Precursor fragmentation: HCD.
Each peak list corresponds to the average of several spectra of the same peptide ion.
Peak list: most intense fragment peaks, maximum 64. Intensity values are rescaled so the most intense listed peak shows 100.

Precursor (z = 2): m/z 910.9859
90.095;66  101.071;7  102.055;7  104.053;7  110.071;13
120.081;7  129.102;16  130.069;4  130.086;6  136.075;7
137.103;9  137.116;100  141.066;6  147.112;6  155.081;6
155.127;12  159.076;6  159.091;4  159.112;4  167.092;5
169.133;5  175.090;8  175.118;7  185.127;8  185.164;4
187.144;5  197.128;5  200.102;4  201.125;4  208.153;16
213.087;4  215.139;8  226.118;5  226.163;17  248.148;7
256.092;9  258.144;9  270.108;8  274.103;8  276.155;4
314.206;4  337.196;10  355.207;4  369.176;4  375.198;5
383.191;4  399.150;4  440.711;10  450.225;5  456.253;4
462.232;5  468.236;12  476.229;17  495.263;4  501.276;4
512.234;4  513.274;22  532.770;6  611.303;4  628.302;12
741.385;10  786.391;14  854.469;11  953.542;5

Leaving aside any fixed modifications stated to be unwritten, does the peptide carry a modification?
Yes, list a heavy SILAC label on K3 and a heavy SILAC label on K17.

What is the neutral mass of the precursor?
1819.957 Da [(m/z − 1.00728) × 2].

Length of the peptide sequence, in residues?
A total of 17 residues.

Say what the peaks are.
155.127 = y1+, 226.163 = y2+, 355.207 = y3+, 456.253 = y4+, 513.274 = y5+, 628.302 = y6+, 741.385 = y7+, 854.469 = y8+, 953.542 = y9+, 468.236 = b4+, 137.116 = y1-H2O+, 208.153 = y2-H2O+, 337.196 = y3-H2O+, 495.263 = y5-H2O+, 450.225 = b4-H2O+, 175.090 = a2+, 256.092 = internal DGT-H2O, 274.103 = internal DGT, 314.206 = internal TLV, 102.055 = Imm-E, 104.053 = Imm-M

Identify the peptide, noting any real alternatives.
MAK[+8.0142]EGETLVLLDGTEAK[+8.0142]
Confidence in the match: 99%

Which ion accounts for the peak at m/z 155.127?
The peak at m/z 155.127 belongs to y1+, i.e. the last residue (K), charge 1+.

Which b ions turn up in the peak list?
b4.

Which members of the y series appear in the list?
y1, y2, y3, y4, y5, y6, y7, y8 and y9.